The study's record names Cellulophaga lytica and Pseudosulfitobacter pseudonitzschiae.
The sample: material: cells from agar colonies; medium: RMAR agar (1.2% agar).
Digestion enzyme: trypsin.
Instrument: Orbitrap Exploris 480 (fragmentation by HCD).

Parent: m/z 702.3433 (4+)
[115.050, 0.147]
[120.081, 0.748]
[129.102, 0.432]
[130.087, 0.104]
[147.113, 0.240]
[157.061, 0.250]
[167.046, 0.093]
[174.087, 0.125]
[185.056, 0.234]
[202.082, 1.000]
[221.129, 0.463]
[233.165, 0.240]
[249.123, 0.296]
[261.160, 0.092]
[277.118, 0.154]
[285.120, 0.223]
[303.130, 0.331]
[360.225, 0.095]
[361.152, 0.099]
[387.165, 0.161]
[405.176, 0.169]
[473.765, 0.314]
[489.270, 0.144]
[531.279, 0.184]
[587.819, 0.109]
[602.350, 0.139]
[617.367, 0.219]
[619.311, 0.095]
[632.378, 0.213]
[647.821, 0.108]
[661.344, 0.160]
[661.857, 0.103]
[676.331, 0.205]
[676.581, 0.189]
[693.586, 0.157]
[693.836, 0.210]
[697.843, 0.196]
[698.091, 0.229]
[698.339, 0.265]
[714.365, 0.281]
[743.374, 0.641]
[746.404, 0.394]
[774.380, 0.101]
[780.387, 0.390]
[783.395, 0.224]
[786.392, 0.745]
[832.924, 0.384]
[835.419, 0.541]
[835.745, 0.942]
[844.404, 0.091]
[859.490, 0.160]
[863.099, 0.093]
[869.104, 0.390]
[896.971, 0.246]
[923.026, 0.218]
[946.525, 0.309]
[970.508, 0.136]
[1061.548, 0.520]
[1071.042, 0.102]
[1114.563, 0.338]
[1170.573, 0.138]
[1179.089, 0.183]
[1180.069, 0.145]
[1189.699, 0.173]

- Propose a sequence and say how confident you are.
  SNTFESSNFKVEDFLDSLEKENVK
Assignment confidence: near certain, 99%
Other contenders: none found

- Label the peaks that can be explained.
  immonium F: 120.081
y1-H2O: 129.102
y1-NH3: 130.087
y1: 147.113
a2: 174.087
b2-NH3: 185.056
b2: 202.082
int. TF-CO: 221.129
int. FL-CO: 233.165
int. TF: 249.123
int. FL: 261.160
int. FE: 277.118
b3-H2O: 285.120
b3: 303.130
y3: 360.225
y8²⁺: 473.765
y4: 489.270
y9²⁺: 531.279
y10²⁺: 587.819
y5: 617.367
p-H2O⁴⁺: 697.843
p-NH3⁴⁺: 698.091
p-NH3⁴⁺ M+1: 698.339
y18³⁺: 714.365
y19³⁺: 743.374
y6: 746.404
y13-H2O²⁺: 774.380
y13²⁺: 783.395
y20³⁺: 786.392
y14²⁺: 832.924
y21³⁺: 835.419
y7: 859.490
y22³⁺: 869.104
y15²⁺: 896.971
y8: 946.525
y16²⁺: 970.508
y9: 1061.548
y18²⁺: 1071.042
y19²⁺: 1114.563
y20-NH3²⁺: 1170.573
y20²⁺: 1179.089

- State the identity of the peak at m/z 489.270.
  The peak at m/z 489.270 belongs to y4, i.e. the last 4 residues (ENVK), charge 1+.